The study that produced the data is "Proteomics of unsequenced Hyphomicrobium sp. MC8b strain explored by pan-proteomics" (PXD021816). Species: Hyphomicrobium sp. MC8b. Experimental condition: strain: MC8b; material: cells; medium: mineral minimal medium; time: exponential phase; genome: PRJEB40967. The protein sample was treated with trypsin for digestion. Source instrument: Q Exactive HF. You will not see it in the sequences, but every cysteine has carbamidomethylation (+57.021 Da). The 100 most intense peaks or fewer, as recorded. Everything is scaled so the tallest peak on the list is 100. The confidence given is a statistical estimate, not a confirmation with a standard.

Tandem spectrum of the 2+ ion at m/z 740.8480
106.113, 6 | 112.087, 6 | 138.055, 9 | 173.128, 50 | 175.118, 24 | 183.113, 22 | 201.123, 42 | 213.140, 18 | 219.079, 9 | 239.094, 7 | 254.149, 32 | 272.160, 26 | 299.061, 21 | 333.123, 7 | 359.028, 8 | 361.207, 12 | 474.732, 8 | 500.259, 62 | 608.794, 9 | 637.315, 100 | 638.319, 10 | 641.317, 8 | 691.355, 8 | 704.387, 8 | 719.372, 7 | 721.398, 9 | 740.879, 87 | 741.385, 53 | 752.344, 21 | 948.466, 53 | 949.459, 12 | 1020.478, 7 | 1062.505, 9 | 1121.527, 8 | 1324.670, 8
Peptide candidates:
* SIAM(ox)NPVDHPNGGR, 90%
Elemental formula: C60H97N21O21S
Theoretical neutral mass: 1479.6889 Da
Error: -5.0 ppm
Fragment matches:
112.087,immonium R-NH3
173.128,a2
175.118,y1
183.113,b2-H2O
201.123,b2
219.079,internal-AM(ox)
254.149,b3-H2O
272.160,b3
333.123,internal-AM(ox)N
474.732,y9^2
500.259,y5
637.315,y6
638.319,y6 isotope
752.344,y7
948.466,y9
1062.505,y10